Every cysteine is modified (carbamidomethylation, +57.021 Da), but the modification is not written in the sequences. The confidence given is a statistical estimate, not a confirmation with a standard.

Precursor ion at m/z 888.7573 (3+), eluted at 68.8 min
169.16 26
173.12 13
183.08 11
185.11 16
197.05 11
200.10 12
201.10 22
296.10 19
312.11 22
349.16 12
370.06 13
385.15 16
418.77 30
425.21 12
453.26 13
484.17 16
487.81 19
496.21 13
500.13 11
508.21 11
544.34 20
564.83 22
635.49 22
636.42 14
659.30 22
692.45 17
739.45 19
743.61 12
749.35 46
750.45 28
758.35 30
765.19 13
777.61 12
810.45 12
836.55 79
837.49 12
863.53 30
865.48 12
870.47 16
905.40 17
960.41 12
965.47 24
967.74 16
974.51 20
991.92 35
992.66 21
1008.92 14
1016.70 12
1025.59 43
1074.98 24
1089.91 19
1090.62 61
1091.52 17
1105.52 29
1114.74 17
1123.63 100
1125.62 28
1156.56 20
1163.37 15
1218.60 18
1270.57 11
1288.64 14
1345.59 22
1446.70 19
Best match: HGGEDYVFSLLTGYCEPPTGVSLR(+10.01) 99%
Modifications: a heavy SILAC label on R24
Theoretical neutral mass: 2663.2565 Da
Precursor mass error: -2.4 ppm
Share of listed intensity explained: 32%
Cleavages seen: 14 of 23
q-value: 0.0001
Source protein: Cytochrome c1, heme protein, mitochondrial (CYC1, P08574)
Taxon: Homo sapiens
Neutral mass: 2663.250 Da
Order taken from the database: H1-D5, S9-L10, P18-V21, S22-L23
Ions assigned:
ion	m/z
y1	185.11
y3	385.15
y8^2	418.77
b8^2	453.26
b5	496.21
b6	659.30
y7	739.45
b7	758.35
y8	836.55
y8+i	837.49
b8	905.40
y9	965.47
b9-H2O	974.51
b10	1105.52
y10	1125.62
b11	1218.60
y11	1288.64
y12	1345.59
y13	1446.70

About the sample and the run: Sample source (organism): Homo sapiens. The study maps the human mitochondrial TOM complex interactome and identifies TRABD as a new interactor. In this dataset, HEK293 cells were treated with TRABD siRNA or non-targeting siRNA, SILAC labelled, and lysates were mixed to measure the effect of TRABD knockdown on the cellular proteome, in four biological replicates with a label switch. Sample details: strain: HEK293 Flp-In T-REx; material: whole cell lysate; medium: SILAC DMEM high glucose with 10% dialyzed FBS; time: 72 h after siRNA transfection; silac mix: TRABD siRNA versus non-targeting siRNA. Proteolytic enzyme: trypsin. Acquisition details: instrument Orbitrap Ascend, fragmentation HCD. Fragment masses are of low resolution, good to about 0.5 m/z.